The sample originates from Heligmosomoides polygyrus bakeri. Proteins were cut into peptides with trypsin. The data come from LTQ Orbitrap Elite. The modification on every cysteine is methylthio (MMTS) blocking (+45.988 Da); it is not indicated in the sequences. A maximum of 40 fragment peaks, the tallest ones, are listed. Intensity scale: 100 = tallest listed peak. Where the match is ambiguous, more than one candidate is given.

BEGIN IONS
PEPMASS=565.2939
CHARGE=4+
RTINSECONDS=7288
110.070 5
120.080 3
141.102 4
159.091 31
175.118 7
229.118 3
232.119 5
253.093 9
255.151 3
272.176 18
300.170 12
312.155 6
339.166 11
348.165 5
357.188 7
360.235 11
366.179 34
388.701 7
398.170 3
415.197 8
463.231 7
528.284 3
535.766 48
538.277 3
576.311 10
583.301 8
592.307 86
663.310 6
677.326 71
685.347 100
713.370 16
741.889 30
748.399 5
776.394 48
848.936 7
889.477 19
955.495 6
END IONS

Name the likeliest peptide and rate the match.
HDIPVDVLWLDIEHTDGKR, probability 0.99

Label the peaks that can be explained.
- imm H, 110.070
- y4+++, 159.091
- y1, 175.118
- internal DI, 229.118
- b4++, 232.119
- b2, 253.093
- internal LW-CO, 272.176
- internal LW, 300.170
- internal PVD, 312.155
- b6++, 339.166
- b3-H2O, 348.165
- y6++, 357.188
- y3, 360.235
- b3, 366.179
- b7++, 388.701
- internal WLD, 415.197
- b4, 463.231
- internal LWLD, 528.284
- y9++, 535.766
- b9++, 538.277
- y5, 576.311
- y10-H2O++, 583.301
- y10++, 592.307
- b6, 677.326
- y11++, 685.347
- y6, 713.370
- y12++, 741.889
- a7, 748.399
- b7, 776.394
- y14++, 848.936
- b8, 889.477
- y8, 955.495

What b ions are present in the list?
b2, b3, b4, b6, b7, b8 and b9.

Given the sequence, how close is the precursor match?
The calculated m/z comes out at 565.2946, for an error of -1.2 ppm.

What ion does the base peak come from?
The signal at m/z 685.347 is annotated y11++: the last 11 residues (WLDIEHTDGKR), charge 2+.

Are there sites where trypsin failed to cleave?
The enzyme failed to cut after K18, giving a count of 1.